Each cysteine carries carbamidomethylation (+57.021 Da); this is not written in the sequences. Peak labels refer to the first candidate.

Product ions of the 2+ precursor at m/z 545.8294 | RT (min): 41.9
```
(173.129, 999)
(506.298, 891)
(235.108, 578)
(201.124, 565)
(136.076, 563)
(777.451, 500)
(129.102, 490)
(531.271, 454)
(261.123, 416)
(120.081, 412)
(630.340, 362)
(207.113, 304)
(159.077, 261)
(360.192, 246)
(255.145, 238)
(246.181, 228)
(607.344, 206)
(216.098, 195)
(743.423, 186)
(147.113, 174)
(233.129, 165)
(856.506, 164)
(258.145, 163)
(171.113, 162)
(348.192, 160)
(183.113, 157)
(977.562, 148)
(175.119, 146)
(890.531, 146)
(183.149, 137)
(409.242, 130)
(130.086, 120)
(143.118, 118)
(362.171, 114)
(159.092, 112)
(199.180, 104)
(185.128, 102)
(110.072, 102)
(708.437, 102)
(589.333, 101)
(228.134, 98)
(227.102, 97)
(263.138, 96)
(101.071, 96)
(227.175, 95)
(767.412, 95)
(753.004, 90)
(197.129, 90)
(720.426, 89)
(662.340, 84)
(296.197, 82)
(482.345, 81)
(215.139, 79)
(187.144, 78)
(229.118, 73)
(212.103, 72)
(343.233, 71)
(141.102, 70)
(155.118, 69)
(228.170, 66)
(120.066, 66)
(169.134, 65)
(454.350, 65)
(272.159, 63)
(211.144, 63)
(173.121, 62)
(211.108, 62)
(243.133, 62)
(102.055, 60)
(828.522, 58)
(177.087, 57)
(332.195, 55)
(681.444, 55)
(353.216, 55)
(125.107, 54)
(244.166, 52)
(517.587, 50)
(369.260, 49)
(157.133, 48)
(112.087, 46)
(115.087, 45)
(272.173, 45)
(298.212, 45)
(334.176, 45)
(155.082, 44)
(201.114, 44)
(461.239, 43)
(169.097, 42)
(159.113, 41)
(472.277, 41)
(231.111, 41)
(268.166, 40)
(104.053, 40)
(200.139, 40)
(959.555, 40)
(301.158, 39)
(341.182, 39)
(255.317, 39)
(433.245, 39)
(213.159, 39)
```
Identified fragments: 147.11 y1, 246.18 y2, 409.24 y3, 506.30 y4, 607.34 y5, 720.43 y6, 777.45 y7, 890.53 y8, 977.56 y9, 201.12 b2, 129.10 y1-H2O, 130.09 y1-NH3, 228.17 y2-H2O, 589.33 y5-H2O, 959.56 y9-H2O, 183.11 b2-H2O, 296.20 b3-H2O, 353.22 b4-H2O, 173.13 a2, 258.15 int SLG, 272.16 int GLT, 360.19 int PYV, 362.17 int TPY, 461.24 int TPYV, 136.08 Y immonium
Potential peptides:
1. LSLGLTPYVK: 99%
Cleavages seen: 9 of 9

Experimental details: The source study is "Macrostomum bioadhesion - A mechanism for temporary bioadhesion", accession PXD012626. The sample was taken from Macrostomum lignano. Conditions of this sample: strain: DV1. Proteins were digested with trypsin. Acquired on Q Exactive with HCD.